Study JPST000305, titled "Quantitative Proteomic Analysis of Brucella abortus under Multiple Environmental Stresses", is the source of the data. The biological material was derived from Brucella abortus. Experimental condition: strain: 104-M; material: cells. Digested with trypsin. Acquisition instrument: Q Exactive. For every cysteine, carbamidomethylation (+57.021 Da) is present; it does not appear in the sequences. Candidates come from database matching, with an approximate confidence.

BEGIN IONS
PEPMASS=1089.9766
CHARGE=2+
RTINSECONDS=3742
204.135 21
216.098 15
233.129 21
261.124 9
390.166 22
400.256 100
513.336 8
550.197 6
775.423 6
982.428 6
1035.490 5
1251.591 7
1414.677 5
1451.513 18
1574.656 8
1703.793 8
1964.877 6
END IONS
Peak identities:
y4	400.256
internal PYE	390.166
y2	204.135
internal PY-CO	233.129
b2	216.098
internal PY	261.124
y13	1574.656
y5	513.336
y11	1251.591
y16 2+	982.428
internal PYEC	550.197
y7	775.423
y12	1414.677
Peptide matches:
  SQPYECYSEMEFDIPVGK | high, 90%
Precursor mass error: +4.6 ppm | Intensity explained: 86% | Cleavages seen: 8 of 17 | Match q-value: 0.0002 | From protein: NADH-quinone oxidoreductase subunit D (nuoD, Q57DU8) | Residues: 234-251 | Species: Brucella abortus | Neutral mass: 2177.939 Da